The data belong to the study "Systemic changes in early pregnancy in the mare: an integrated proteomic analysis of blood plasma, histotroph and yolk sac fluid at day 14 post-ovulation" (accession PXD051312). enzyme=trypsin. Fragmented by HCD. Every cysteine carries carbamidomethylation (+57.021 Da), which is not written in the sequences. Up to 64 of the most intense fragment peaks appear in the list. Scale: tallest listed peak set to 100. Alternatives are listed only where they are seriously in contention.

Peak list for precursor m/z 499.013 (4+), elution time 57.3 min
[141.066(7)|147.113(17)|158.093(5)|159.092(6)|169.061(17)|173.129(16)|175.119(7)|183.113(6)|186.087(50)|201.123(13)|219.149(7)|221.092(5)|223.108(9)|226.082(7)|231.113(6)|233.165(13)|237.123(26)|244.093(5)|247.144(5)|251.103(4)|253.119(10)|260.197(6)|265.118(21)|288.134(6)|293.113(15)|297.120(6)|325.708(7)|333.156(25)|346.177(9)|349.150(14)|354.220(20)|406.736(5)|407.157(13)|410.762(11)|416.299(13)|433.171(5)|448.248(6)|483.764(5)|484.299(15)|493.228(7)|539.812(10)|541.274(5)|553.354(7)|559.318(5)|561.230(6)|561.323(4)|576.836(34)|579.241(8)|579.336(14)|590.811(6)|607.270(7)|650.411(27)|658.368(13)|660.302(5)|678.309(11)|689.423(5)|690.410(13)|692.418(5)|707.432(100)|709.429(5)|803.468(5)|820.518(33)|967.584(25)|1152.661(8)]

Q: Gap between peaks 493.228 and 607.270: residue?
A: Difference 114.042, in line with asparagine (N) (residue mass 114.043).

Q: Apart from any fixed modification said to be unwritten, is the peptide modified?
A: The answer is no.

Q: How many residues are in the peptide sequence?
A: It has 17 residues.

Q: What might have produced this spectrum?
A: VTYENAYGQFIGPHRIK (0.99)

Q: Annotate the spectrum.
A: 147.113 (y1); 158.093 (int. NA-28); 173.129 (a2); 183.113 (b2-18); 186.087 (int. NA); 201.123 (b2); 221.092 (int. YG); 226.082 (int. EN-18); 237.123 (int. TY-28); 244.093 (int. EN); 260.197 (y2); 265.118 (int. TY); 293.113 (int. YE); 325.708 (y5^2+); 333.156 (int. GQF); 346.177 (b3-18); 349.150 (int. NAY); 354.220 (y6^2+); 407.157 (int. YEN); 410.762 (y7^2+); 416.299 (y3); 484.299 (y8^2+); 493.228 (b4); 539.812 (y9-17^2+); 553.354 (y4); 576.836 (y10^2+); 607.270 (b5); 650.411 (y5); 658.368 (y11^2+); 660.302 (b6-18); 678.309 (b6); 690.410 (y6-17); 707.432 (y6); 820.518 (y7); 967.584 (y8); 1152.661 (y10)

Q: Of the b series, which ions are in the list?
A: b2, b4, b5 and b6.

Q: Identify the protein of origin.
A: Thioredoxin reductase 1, cytoplasmic (TXNRD1, A0A9L0S254), residues 239 to 255 (other genes whose proteins hold it: 1).

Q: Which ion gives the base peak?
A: m/z 707.432 is identified as y6, representing the last 6 residues (GPHRIK), charge 1+.

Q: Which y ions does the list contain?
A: y1, y2, y3, y4, y5, y6, y7, y8, y10 and y11.